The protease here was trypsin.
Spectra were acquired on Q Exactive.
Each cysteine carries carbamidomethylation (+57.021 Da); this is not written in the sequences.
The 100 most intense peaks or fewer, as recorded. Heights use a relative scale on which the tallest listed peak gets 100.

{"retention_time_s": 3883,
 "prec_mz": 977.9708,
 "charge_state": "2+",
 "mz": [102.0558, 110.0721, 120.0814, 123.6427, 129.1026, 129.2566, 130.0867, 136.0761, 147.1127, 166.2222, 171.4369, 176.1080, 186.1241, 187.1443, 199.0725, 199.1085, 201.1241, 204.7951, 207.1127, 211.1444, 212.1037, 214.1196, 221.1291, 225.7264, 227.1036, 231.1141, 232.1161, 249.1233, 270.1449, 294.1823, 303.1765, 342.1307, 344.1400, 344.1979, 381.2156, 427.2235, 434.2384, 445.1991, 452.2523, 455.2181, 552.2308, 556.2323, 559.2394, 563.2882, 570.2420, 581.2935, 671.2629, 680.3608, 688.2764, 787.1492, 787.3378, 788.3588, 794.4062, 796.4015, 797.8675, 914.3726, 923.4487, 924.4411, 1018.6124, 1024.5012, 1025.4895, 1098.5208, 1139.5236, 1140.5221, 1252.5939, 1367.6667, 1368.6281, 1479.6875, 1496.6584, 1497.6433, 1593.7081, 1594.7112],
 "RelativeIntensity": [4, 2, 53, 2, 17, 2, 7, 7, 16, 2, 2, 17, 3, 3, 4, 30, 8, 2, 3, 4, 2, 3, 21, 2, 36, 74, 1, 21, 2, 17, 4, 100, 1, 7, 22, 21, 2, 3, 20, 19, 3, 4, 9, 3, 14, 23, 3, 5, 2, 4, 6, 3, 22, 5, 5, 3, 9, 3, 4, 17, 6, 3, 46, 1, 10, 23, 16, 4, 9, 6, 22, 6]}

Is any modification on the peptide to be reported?
No, there is none to report.

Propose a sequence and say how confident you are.
FTLPEDIDTENVEASFK (prob. 99%)

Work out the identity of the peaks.
147.11 (y1+ +K), 294.18 (y2+ +F), 381.22 (y3+ +S), 452.25 (y4+ +A), 581.29 (y5+ +E), 680.36 (y6+ +V), 794.41 (y7+ +N), 923.45 (y8+ +E), 1024.50 (y9+ +T), 1139.52 (y10+ +D), 1252.59 (y11+ +I), 1496.66 (y13+ +ED), 1593.71 (y14+ +P), 249.12 (b2+ +FT), 129.10 (y1-H2O+), 130.09 (y1-NH3+), 434.24 (y4-H2O+), 563.29 (y5-H2O+), 788.36 (y14-H2O++), 231.11 (b2-H2O+), 344.20 (b3-H2O+), 221.13 (a2+), 186.12 (int. NV-CO), 199.11 (int. PE-CO), 211.14 (int. LP), 214.12 (int. NV), 227.10 (int. PE), 342.13 (int. PED), 570.24 (int. PEDID), 102.06 (imm. E), 120.08 (imm. F), 232.12 (b2-H2O+ iso1), 1140.52 (y10+ iso1), 1594.71 (y14+ iso1)